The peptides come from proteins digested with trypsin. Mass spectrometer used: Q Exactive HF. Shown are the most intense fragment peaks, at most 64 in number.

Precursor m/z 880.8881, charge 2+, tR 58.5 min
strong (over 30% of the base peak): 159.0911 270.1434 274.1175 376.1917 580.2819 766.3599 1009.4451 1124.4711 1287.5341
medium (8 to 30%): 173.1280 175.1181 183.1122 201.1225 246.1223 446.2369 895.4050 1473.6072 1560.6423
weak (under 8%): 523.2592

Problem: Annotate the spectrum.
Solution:
159.0911	imm W
173.1280	a2
175.1181	y1
183.1122	b2-H2O
201.1225	b2
246.1223	int(SW-CO)
270.1434	b3-H2O
274.1175	int(SW)
376.1917	y3
523.2592	y4
580.2819	y5
766.3599	y6
895.4050	y7
1009.4451	y8
1124.4711	y9
1287.5341	y10
1473.6072	y11
1560.6423	y12

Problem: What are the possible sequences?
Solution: VTSWYDNEWGFSNR, secure

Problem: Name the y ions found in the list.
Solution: y1, y3, y4, y5, y6, y7, y8, y9, y10, y11 and y12.

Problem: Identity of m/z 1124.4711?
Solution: m/z: 1124.4711 | Ion: y9 | Description: the last 9 residues (DNEWGFSNR), charge 1+